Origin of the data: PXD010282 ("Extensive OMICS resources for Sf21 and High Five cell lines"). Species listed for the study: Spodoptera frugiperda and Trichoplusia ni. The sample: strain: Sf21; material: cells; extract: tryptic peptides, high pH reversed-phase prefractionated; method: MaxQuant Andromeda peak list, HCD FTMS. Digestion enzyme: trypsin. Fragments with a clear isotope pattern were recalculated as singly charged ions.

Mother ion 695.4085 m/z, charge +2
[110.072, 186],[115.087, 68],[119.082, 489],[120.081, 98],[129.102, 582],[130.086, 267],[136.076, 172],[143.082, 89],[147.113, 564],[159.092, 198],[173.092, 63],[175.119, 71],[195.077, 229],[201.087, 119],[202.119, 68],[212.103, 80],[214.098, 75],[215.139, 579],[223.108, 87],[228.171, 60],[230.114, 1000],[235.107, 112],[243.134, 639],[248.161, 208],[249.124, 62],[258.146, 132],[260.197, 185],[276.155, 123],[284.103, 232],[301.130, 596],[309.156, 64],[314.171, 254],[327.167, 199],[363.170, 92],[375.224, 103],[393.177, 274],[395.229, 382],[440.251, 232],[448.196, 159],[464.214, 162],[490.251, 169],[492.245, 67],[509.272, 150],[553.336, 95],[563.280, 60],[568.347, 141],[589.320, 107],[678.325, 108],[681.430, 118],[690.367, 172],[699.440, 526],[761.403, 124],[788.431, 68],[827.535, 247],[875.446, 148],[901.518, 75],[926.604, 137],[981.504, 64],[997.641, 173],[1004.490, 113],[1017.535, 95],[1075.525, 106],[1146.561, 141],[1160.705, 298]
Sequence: TQYAVKPTQIIK, probability 99%
Mods: none
Formula: C64H108N16O18
Theoretical neutral mass: 1388.8028 Da
Error: -0.2 ppm
Matched intensity: 45%
Cleavages seen: 9 of 11
Precursor neutral mass: 1388.802 Da
Order not shown by the fragments: T1-Q2, T8-Q9
Fragment assignments: y1-18 129.10 | y1-17 130.09 | immonium Y 136.08 | y1 147.11 | a2 202.12 | b2-18 212.10 | b2 230.11 | y2 260.20 | internal-PTQ-18 309.16 | internal-PTQ 327.17 | b3 393.18 | internal-PTQI 440.25 | b4 464.21 | b9^2 509.27 | internal-PTQII 553.34 | b5 563.28 | y6-18 681.43 | y6 699.44 | b7 788.43 | y7 827.54 | y8 926.60 | y9 997.64 | b9 1017.54 | y10 1160.71